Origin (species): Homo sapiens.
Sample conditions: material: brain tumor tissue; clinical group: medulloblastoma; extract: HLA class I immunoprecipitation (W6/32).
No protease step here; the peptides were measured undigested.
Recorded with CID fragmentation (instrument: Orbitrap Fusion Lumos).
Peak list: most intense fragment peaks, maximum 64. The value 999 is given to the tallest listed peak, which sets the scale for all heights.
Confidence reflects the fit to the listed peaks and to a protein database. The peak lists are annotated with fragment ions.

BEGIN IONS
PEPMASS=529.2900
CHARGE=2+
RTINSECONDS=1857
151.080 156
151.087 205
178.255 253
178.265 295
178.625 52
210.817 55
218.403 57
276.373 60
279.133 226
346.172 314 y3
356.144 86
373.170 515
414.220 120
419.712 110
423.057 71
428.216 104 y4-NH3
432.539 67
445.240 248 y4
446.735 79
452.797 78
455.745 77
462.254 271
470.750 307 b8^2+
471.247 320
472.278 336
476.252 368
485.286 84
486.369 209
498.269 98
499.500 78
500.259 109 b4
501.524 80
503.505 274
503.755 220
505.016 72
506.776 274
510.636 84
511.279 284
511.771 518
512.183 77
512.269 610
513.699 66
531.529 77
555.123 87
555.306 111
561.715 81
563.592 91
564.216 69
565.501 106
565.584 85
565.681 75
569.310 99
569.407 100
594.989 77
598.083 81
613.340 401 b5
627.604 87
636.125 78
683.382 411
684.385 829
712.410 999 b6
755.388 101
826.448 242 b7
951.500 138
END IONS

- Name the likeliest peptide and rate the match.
  1. RQNTLVNNV, 0.98